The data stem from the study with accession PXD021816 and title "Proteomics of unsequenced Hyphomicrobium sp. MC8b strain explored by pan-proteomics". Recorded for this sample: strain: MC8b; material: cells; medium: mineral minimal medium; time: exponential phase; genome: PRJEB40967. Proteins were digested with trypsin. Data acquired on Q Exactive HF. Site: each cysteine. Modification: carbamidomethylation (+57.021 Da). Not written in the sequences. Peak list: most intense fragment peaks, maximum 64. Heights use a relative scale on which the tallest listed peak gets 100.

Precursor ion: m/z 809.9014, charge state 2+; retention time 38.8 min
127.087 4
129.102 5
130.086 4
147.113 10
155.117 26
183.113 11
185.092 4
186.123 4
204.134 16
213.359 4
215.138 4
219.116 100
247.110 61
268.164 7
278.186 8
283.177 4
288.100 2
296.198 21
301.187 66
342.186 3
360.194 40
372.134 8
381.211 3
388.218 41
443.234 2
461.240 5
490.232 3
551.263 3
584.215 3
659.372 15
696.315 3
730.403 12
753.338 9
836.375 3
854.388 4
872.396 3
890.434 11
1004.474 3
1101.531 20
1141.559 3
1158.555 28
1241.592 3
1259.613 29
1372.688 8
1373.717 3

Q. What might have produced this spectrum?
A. M[Oxidation]VLTGPNCAGTISPGK
P(correct): 0.99

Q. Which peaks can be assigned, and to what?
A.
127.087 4 ?
129.102 5 y1-H2O
130.086 4 y1-NH3
147.113 10 y1
155.117 26 ?
183.113 11 b2-CH4SO
185.092 4 internal SP
186.123 4 y2-H2O
204.134 16 y2
213.359 4 ?
215.138 4 internal LT
219.116 100 a2
247.110 61 b2
268.164 7 ?
278.186 8 ?
283.177 4 y3-H2O
288.100 2 ?
296.198 21 b3-CH4SO
301.187 66 y3
342.186 3 b3-H2O
360.194 40 b3
372.134 8 internal PNC
381.211 3 ?
388.218 41 y4
443.234 2 b4-H2O
461.240 5 b4
490.232 3 ?
551.263 3 y11 2+
584.215 3 ?
659.372 15 y7
696.315 3 ?
730.403 12 y8
753.338 9 ?
836.375 3 ?
854.388 4 ?
872.396 3 ?
890.434 11 y9
1004.474 3 y10
1101.531 20 y11
1141.559 3 ?
1158.555 28 y12
1241.592 3 y13-H2O
1259.613 29 y13
1372.688 8 y14
1373.717 3 ?

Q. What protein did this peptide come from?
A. Succinate--CoA ligase [ADP-forming] subunit alpha (sucD, A0A1I7NRM8, Hyphomicrobium facile), residues 121 to 136.

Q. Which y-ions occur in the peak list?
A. y1, y2, y3, y4, y7, y8, y9, y10, y11, y12, y13 and y14.